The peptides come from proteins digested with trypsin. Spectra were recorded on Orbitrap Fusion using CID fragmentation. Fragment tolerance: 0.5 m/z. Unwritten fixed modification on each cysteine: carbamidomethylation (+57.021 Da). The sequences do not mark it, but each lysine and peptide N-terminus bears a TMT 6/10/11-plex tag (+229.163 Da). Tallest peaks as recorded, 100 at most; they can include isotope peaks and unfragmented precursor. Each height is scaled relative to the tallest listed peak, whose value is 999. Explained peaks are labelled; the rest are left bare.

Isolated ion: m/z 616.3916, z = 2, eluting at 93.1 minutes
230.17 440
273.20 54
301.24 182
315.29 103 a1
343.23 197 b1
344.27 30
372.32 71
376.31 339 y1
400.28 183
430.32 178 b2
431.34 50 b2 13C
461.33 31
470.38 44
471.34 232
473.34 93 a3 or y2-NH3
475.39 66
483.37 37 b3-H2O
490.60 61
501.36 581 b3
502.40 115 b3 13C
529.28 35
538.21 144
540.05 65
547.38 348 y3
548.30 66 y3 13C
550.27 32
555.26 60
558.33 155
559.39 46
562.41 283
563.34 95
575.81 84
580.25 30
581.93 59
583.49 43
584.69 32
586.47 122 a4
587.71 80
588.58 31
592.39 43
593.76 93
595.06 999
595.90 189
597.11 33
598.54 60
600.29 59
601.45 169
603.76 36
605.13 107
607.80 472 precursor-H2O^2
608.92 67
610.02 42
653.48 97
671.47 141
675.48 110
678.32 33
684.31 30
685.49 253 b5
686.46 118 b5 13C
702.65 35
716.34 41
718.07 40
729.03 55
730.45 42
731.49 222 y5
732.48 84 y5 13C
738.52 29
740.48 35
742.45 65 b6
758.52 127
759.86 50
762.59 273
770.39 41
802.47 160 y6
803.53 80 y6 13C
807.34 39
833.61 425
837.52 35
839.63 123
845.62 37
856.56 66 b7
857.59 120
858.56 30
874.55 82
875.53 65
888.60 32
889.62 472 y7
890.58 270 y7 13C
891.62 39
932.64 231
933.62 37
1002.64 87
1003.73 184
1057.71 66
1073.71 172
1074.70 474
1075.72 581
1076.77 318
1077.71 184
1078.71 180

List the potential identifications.
LSAIAGNK (0.98)

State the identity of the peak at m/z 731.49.
Peak at m/z 731.49, assigned y5: the last 5 residues (IAGNK), charge 1+.